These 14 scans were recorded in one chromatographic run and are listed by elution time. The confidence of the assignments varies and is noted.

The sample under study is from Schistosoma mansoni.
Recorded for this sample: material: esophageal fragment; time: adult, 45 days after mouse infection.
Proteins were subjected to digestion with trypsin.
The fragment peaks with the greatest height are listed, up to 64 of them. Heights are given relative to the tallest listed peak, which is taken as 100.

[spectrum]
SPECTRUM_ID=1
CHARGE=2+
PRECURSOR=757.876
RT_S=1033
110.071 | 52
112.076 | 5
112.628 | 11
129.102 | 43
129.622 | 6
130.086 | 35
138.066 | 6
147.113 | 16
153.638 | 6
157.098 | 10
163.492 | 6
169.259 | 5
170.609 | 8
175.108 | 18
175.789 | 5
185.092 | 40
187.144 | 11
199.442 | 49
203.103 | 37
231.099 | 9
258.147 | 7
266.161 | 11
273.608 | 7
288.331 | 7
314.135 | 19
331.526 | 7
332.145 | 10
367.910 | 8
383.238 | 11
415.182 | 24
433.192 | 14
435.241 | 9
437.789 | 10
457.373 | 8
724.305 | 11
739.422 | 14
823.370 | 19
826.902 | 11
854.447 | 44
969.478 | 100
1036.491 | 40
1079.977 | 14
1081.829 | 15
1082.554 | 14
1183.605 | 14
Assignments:
| m/z | ion |
|---|---|
| 147.113 | y1 |
| 1183.605 | y10 |
| 203.103 | b2 |
| 332.145 | b3 |
| 129.102 | y1-H2O |
| 130.086 | y1-NH3 |
| 185.092 | b2-H2O |
| 314.135 | b3-H2O |
| 175.108 | a2 |
Sequences that fit:
* TTERNKTSSSEFK [55%]

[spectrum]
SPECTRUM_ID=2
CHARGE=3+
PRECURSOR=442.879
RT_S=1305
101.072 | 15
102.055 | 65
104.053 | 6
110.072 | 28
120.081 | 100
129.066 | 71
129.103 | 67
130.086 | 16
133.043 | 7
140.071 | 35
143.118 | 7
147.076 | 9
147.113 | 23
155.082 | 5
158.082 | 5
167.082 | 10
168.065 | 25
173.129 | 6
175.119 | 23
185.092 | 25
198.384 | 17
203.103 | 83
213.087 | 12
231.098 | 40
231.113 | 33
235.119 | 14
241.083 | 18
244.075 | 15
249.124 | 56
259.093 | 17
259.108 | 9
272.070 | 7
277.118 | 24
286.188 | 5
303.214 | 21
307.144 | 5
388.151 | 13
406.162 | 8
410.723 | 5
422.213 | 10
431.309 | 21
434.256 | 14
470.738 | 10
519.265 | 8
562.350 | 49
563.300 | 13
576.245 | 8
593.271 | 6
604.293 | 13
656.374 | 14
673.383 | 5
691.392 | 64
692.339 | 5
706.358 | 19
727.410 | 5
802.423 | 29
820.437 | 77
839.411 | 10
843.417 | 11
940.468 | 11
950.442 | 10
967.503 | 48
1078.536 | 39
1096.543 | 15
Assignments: no ion series assigned
Sequences that fit: unassigned

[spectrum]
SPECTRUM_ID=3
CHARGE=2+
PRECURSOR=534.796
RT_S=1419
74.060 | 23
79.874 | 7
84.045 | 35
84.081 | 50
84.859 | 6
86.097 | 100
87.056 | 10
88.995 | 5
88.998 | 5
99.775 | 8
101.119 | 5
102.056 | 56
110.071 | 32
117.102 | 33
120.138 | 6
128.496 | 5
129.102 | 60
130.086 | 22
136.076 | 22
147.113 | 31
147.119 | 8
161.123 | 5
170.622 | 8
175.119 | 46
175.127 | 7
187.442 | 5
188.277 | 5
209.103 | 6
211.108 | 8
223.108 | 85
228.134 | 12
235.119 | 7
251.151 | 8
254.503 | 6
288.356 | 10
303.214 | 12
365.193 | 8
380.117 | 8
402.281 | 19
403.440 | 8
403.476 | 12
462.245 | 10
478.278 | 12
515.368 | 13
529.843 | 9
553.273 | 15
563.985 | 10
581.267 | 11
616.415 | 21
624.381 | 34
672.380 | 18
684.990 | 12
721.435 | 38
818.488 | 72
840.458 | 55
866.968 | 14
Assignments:
| m/z | ion |
|---|---|
| 175.119 | y1 |
| 303.214 | y2 |
| 402.281 | y3 |
| 515.368 | y4 |
| 462.245 | y7-NH3^2+ |
| 84.081 | immonium K-NH3 |
| 86.097 | immonium L/I |
| 136.076 | immonium Y |
Sequences that fit:
* KYDM(+15.99)LVKR [55%]
* VQSELNHLK selected as M+1 [5%]
Different peptides fit this precursor.

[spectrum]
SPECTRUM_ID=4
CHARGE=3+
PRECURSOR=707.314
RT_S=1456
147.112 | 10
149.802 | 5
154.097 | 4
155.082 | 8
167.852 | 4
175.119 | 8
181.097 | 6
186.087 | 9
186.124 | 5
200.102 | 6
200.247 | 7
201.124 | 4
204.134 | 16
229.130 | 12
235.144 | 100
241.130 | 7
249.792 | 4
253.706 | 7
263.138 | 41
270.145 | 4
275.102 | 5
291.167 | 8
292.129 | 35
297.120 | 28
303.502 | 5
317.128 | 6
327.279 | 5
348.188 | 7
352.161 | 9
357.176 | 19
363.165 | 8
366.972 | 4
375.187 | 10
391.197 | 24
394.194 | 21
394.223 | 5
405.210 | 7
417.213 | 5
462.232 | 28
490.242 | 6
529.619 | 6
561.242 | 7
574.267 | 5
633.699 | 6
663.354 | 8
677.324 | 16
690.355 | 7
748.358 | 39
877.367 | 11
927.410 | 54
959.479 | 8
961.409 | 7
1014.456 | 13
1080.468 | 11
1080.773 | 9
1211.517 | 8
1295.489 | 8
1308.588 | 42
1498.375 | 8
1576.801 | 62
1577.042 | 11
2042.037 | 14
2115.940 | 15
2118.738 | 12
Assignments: no ion series assigned
Sequences that fit: no reliable match

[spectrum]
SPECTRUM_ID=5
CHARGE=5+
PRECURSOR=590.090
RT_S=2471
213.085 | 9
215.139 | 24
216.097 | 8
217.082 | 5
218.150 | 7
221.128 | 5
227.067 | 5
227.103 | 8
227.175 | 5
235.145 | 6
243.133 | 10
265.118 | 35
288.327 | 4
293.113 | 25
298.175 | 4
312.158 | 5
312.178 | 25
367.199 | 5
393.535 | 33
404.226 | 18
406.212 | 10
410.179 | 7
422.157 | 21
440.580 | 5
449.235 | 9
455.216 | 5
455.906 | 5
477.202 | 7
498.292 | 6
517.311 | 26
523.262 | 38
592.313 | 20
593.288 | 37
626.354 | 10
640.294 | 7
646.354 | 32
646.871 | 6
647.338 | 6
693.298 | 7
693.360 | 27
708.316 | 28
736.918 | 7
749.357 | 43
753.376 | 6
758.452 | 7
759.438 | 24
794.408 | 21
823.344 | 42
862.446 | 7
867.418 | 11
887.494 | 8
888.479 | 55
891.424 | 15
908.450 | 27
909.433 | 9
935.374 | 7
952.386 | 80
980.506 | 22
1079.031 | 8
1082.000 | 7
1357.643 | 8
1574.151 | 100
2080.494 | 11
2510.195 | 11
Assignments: no ion series assigned
Sequences that fit: unassigned

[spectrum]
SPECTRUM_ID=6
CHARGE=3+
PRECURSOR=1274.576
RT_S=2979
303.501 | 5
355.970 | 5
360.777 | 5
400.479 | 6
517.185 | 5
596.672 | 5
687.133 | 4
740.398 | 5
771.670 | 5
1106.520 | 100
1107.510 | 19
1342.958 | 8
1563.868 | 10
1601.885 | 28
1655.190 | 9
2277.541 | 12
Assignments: no ion series assigned
Sequences that fit: unidentified

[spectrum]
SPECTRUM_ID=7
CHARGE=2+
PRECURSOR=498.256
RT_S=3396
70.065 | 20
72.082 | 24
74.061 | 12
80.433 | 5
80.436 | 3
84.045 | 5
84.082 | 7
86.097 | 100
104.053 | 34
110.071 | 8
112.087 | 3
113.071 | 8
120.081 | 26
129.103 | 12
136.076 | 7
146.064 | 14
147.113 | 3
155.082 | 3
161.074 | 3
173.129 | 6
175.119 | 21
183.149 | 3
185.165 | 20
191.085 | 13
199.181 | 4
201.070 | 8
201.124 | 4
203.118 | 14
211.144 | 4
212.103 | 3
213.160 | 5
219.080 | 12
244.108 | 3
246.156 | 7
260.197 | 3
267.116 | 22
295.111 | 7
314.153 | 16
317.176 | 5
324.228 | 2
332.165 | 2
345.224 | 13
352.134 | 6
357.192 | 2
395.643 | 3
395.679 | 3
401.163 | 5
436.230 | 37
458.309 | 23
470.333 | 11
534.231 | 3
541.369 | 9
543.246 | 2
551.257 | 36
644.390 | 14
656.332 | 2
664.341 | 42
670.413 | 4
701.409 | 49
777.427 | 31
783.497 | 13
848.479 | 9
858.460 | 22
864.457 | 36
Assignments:
| m/z | ion |
|---|---|
| 175.119 | y1 |
| 436.230 | y3 |
| 551.257 | y4 |
| 664.341 | y5 |
| 777.427 | y6 |
| 864.457 | y7 |
| 219.080 | b2 |
| 332.165 | b3 |
| 534.231 | y4-NH3 |
| 201.070 | b2-H2O |
| 314.153 | b3-H2O |
| 191.085 | a2 |
| 173.129 | int(SL-CO) |
| 201.124 | int(SL) |
| 86.097 | immonium L/I |
| 104.053 | immonium M |
| 112.087 | immonium R-NH3 |
| 120.081 | immonium F |
Sequences that fit:
* MSLLDFNR [90%]
Modifications: none; Molecular formula: C43H70N12O13S; Explained intensity: 50%; Bonds covered: 6 of 7; Order not shown by the fragments: F6-N7
Apparently also in the isolation window: LVLEAPLLK, 2+, precursor 498.33. Ions: y1 147.113, b2 213.160, y2 260.197, y4 470.333, y5 541.369, y6 670.413, y7 783.497

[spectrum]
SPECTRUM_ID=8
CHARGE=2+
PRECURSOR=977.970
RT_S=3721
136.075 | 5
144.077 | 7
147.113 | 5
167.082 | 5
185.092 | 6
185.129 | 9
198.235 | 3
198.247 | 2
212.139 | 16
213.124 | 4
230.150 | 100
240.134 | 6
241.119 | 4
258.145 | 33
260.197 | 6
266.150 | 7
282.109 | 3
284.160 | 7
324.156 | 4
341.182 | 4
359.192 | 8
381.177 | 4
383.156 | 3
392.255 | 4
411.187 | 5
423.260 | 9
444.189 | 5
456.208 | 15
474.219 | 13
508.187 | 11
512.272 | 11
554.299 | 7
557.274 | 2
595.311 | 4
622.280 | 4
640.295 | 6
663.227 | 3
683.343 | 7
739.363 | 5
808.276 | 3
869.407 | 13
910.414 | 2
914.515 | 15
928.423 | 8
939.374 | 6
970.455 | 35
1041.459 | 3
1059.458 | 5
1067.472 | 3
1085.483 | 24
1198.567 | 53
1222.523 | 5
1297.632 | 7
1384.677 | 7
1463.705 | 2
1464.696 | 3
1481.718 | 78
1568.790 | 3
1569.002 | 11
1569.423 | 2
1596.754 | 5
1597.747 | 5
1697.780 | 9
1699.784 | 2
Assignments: no ion series assigned
Sequences that fit: unidentified

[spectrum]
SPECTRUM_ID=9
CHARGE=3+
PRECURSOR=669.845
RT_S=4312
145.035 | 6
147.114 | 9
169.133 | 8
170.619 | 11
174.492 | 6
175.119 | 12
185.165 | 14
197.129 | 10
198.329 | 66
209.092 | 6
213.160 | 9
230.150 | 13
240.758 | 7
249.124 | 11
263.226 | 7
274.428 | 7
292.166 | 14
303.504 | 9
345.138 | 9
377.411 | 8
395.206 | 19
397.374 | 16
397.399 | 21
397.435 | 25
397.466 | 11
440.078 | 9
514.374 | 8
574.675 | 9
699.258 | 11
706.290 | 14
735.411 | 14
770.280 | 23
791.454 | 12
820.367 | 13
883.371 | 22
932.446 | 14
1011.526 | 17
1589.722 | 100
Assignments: no ion series assigned
Sequences that fit: no reliable match

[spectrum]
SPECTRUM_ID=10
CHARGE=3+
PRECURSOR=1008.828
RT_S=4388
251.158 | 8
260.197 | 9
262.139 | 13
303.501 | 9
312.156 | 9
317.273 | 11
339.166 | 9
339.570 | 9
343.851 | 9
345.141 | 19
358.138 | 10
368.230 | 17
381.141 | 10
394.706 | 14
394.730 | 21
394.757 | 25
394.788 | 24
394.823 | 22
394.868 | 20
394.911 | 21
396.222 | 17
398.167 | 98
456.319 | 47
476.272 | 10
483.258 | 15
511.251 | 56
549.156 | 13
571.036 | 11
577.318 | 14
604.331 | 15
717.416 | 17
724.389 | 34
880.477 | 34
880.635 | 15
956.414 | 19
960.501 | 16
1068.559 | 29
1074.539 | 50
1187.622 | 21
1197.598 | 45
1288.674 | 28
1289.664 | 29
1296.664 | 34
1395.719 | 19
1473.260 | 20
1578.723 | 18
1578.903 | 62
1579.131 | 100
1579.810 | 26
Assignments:
| m/z | ion |
|---|---|
| 260.197 | y2 |
| 604.331 | y5 |
| 717.416 | y6 |
| 960.501 | y8 |
| 1074.539 | y9 |
| 1187.622 | y10 |
| 1288.674 | y11 |
| 312.156 | b3-H2O |
Sequences that fit:
* DTLNSGGQLLTSEQYETLNNELNETLK [90%]
Modifications: none; Molecular formula: C127H206N34O51; Explained intensity: 14%; Bonds covered: 7 of 26; Order not shown by the fragments: D1-E16, N20-E21, N23-T25, L26-K27

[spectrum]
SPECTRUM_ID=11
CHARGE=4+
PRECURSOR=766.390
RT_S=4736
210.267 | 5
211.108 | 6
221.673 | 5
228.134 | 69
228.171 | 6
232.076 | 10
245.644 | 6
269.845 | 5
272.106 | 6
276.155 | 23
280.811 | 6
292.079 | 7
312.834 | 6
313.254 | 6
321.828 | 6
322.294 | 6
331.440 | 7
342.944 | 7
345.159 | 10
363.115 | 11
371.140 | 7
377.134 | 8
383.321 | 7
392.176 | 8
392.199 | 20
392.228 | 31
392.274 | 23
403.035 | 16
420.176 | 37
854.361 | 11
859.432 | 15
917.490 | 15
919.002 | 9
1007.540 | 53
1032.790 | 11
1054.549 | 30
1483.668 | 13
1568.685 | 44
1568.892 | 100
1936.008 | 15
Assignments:
| m/z | ion |
|---|---|
| 276.155 | y2 |
| 917.490 | y8 |
| 1054.549 | y9 |
| 228.134 | b2 |
| 211.108 | b2-NH3 |
| 345.159 | int(C(+57.02)AL) |
| 363.115 | int(MC(+57.02)A) |
Sequences that fit:
* INMC(+57.02)ALTTNNIEHIAQAIHDTVINVKE [60%]

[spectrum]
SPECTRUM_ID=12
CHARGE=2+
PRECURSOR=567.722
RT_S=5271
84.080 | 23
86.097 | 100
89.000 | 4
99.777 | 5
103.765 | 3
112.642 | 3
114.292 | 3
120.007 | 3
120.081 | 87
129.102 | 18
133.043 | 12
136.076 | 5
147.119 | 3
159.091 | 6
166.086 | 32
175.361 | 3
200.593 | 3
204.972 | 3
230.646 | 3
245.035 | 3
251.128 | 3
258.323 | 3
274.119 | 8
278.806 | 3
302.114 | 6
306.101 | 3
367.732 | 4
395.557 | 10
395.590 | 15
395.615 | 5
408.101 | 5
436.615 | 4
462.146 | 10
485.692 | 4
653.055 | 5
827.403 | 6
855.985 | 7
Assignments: no ion series assigned
Sequences that fit: no reliable match

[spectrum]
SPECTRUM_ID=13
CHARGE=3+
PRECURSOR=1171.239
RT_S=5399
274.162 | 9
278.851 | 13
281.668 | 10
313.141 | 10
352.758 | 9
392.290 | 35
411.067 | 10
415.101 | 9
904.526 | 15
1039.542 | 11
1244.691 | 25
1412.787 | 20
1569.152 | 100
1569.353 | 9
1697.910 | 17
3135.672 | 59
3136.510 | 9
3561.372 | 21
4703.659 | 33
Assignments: no ion series assigned
Sequences that fit: not identified

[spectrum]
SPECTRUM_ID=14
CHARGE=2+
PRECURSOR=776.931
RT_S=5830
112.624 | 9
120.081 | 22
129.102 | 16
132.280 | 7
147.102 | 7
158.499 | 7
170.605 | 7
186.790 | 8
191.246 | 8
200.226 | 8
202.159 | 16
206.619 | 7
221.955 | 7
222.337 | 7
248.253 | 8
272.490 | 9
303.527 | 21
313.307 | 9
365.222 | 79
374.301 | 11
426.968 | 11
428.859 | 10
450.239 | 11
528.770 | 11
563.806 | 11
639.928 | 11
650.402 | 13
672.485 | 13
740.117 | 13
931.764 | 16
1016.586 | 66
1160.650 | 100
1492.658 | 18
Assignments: no ion series assigned
Sequences that fit: unassigned